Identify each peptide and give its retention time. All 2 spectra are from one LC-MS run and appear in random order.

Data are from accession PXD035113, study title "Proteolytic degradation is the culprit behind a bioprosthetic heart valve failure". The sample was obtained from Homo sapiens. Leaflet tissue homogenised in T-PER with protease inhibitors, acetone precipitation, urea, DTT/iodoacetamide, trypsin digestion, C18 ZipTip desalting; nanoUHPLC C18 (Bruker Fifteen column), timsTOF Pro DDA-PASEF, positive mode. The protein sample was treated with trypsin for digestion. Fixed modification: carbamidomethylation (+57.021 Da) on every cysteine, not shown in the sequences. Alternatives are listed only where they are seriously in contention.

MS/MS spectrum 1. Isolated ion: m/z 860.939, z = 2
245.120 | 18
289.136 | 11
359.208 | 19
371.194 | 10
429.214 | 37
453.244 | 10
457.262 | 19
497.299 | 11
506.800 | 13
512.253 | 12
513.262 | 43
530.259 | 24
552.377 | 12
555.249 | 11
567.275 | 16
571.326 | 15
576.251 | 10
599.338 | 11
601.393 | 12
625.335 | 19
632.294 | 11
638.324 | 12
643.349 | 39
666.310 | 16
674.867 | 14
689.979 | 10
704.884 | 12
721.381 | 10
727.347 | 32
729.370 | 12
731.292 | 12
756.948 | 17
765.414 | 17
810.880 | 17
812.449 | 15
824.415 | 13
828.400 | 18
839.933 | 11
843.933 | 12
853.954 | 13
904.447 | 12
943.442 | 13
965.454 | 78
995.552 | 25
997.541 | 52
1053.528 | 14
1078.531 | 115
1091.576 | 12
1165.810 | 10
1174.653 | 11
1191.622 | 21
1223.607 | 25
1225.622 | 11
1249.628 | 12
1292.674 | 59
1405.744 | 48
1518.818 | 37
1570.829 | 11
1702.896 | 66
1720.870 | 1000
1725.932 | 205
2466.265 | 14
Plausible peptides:
#1 WELTILHTNDVHSR (almost certain)
Fragment ions: y2-NH3 (245.120); b3 (429.214); internal ELTI (457.262); b4-H2O (512.253); b4 (530.259); b5-H2O (625.335); y11-NH3++ (638.324); b5 (643.349); y6 (727.347); y7 (828.400); y8 (965.454); y9 (1078.531); y10 (1191.622); b10 (1223.607); y11 (1292.674); y12 (1405.744); parent (1720.870)
RT: 25.2 min

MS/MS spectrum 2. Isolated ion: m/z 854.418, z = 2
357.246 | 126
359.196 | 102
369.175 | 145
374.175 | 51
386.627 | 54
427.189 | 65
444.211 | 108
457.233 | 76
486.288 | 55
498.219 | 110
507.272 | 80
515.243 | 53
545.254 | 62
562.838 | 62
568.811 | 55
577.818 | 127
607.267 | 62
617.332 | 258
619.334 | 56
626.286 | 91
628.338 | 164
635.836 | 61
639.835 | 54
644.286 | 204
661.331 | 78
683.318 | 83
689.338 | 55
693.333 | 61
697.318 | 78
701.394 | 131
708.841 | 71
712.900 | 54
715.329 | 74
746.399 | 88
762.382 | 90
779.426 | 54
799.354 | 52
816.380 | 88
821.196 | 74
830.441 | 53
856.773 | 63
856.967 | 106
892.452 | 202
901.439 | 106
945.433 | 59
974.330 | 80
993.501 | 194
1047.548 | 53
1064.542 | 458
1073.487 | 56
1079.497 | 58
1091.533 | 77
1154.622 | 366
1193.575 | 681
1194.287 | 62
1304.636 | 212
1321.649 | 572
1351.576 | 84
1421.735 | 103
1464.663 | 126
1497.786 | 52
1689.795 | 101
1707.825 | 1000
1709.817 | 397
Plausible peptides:
#1 AN[Deamidated]TVQEATFQMELPK (highly likely)
Fragment ions: y3 (357.246); b4-H2O (369.175); internal MEL (374.175); y4 (486.288); b5-NH3 (498.219); b5 (515.243); y5 (617.332); b6-H2O (626.286); b6 (644.286); y11++ (661.331); b7-H2O (697.318); b7 (715.329); b8-NH3 (799.354); b8 (816.380); y7 (892.452); b9-H2O (945.433); y8 (993.501); y9 (1064.542); b10-H2O (1073.487); y10 (1193.575); y11-NH3 (1304.636); y11 (1321.649); b12 (1351.576); b13 (1464.663); parent (1707.825)
RT: 28.4 min